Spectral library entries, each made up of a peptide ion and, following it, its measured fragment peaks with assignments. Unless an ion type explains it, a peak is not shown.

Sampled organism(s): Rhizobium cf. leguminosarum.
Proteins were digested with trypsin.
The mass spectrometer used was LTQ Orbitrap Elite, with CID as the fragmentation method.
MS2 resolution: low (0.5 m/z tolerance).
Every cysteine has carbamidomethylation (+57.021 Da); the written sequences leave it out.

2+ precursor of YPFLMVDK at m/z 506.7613
232.92 [182] [a(2)]
244.84 [40] [y(2)-17]
260.91 [267] [b(2)]
261.92 [55] [y(2)]
361.01 [58] [y(3)]
376.45 [114] [y(6)^2]
408.09 [66] [b(3)]
425.14 [1000] [y(7)^2]
492.05 [166] [y(4)]
521.18 [35] [b(4)]
605.20 [166] [y(5)]
606.16 [53] [y(5) iso1]
652.21 [24] [b(5)]
751.20 [31] [b(6)]
752.29 [640] [y(6)]
753.22 [234] [y(6) iso1]
849.29 [246] [y(7)]
850.29 [117] [y(7) iso1]
866.22 [89] [b(7)]
867.27 [56] [b(7) iso1]
Certainty: 0.99

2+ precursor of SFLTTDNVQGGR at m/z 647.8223
206.91 [142] [a(2)]
234.87 [161] [b(2)]
288.98 [140] [y(3)]
347.95 [119] [b(3)]
417.10 [324] [y(4)]
449.18 [121] [b(4)]
530.67 [389] [y(10)^2]
630.19 [740] [y(6)]
631.19 [356] [y(6) iso1]
639.18 [1000] [p-18^2]
745.26 [258] [y(7)]
846.28 [477] [y(8)]
847.30 [198] [y(8) iso1]
947.36 [499] [y(9)]
948.28 [289] [y(9) iso1]
1006.37 [150] [b(9)]
1060.39 [116] [y(10)]
Certainty: 0.99

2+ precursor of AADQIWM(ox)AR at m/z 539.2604
245.92 [99] [y(2)]
257.85 [50] [b(3)]
385.98 [84] [b(4)]
393.01 [200] [y(3)]
468.20 [272] [y(7)^2]
481.05 [39] [b(5)-18]
482.03 [153] [b(5)-17]
483.03 [40] [b(5)-17 iso1]
499.04 [416] [b(5)]
500.04 [83] [b(5) iso1]
503.51 [32] [y(8)^2]
530.11 [160] [p-18^2]
579.05 [1000] [y(4)]
580.04 [272] [y(4) iso1]
685.19 [103] [b(6)]
686.21 [38] [b(6) iso1]
692.19 [212] [y(5)]
693.13 [99] [y(5) iso1]
820.34 [71] [y(6)]
832.20 [76] [b(7)]
833.20 [34] [b(7) iso1]
903.26 [54] [b(8)]
904.17 [32] [b(8) iso1]
935.35 [53] [y(7)]
Certainty: 0.99